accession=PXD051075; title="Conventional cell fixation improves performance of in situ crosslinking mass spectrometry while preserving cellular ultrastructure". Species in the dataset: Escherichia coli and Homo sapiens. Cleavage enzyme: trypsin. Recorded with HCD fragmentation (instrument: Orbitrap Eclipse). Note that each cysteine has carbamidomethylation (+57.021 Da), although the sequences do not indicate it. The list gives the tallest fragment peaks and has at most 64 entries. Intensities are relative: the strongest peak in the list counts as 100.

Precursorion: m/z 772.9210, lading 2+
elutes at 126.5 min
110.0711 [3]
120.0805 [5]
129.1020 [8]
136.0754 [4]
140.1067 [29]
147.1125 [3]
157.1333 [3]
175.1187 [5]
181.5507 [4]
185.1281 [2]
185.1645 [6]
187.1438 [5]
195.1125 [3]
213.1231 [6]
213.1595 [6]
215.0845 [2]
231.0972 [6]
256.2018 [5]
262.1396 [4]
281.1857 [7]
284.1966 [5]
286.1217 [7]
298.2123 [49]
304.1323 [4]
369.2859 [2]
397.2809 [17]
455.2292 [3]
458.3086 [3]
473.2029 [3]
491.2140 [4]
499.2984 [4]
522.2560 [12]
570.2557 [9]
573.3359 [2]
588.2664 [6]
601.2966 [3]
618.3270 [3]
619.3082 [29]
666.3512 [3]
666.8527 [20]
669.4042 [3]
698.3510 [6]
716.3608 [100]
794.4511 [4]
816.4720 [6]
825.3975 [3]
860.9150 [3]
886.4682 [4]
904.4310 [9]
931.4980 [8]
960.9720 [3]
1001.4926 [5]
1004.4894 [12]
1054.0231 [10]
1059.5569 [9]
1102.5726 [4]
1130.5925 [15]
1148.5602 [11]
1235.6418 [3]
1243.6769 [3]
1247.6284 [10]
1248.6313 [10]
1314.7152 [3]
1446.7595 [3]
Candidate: LK(prop)VFDGIPPPYDK, 90%
Modifications: propionylation on K2
Monoisotopic mass: 1543.8286 Da
Precursor mass error: -0.8 ppm
Explained intensity: 57%
Bond coverage: 9 of 12
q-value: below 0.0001
Residues whose order the peaks leave open: L1-K2, G6-I7, P10-Y11
Marked peaks: {"120.0805": "imm(F)", "129.1020": "y1-H2O", "136.0754": "imm(Y)", "147.1125": "y1", "195.1125": "int. PP", "256.2018": "int. K(prop)V-CO", "262.1396": "y2", "281.1857": "b2-NH3", "284.1966": "int. K(prop)V", "298.2123": "b2", "369.2859": "a3", "397.2809": "b3", "455.2292": "int. PPPY", "473.2029": "int. PPYD", "522.2560": "y4", "570.2557": "int. PPPYD", "601.2966": "y5-H2O", "619.3082": "y5", "698.3510": "y6-H2O", "716.3608": "y6", "886.4682": "y8", "1001.4926": "y9", "1148.5602": "y10", "1247.6284": "y11", "1248.6313": "y11 iso1"}